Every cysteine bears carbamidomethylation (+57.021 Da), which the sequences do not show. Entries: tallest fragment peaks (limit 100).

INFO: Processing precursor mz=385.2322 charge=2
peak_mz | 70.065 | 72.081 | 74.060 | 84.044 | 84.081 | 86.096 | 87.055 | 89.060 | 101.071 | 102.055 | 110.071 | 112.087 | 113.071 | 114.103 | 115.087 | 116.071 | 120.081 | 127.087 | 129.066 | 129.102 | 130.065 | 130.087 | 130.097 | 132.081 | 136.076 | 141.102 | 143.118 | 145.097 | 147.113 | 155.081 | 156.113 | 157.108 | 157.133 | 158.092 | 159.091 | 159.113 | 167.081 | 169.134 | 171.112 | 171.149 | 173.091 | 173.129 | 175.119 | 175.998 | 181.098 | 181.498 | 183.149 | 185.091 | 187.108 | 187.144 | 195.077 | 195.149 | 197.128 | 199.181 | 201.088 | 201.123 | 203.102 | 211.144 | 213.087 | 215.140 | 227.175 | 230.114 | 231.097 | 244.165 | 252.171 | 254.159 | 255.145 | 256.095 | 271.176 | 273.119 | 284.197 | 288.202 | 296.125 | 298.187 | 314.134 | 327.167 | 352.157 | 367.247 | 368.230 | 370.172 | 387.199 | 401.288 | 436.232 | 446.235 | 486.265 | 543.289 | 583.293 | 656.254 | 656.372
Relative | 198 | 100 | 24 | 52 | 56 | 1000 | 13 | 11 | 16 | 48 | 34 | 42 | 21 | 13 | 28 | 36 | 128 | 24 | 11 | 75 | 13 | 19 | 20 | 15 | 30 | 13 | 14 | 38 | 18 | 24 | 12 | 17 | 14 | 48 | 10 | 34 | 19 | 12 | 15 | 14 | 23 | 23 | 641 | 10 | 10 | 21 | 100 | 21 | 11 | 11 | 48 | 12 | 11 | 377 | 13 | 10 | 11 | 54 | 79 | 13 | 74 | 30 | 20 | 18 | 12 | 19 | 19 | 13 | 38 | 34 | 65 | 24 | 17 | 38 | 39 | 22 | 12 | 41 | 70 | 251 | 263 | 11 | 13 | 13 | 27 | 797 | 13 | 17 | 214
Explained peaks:
Imm-P 70.065
Imm-V 72.081
Imm-L/I 86.096
Imm-R-NH3 112.087
internal LG-CO 143.118
y1-H2O 157.108
y1-NH3 158.092
internal VP-CO 169.134
internal LG 171.112
y1 175.119
internal PD-CO 185.091
internal VP 197.128
a2 199.181
internal PD 213.087
b2 227.175
y2-NH3 273.119
b3 284.197
y3-NH3 370.172
y3 387.199
y4 486.265
y5 543.289
y6 656.372
Best match: LLGVPDR
Match confidence: 99%
Not ruled out: none in contention
PTMs: none
Chemical formula: C34H60N10O10
Theoretical neutral mass: 768.4494 Da
Precursor mass error: +0.6 ppm
Matched intensity: 71%
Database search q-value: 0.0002
Species: Toxoplasma gondii
Precursor neutral mass: 768.450 Da

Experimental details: Organism: Toxoplasma gondii ME49. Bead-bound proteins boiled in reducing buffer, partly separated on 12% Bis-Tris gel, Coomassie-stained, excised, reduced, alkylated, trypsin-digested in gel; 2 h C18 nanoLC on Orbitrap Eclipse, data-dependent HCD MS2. Experimental condition: strain: ME49; extract: in-gel tryptic digest. Enzyme: trypsin. Which instrument? Orbitrap Eclipse.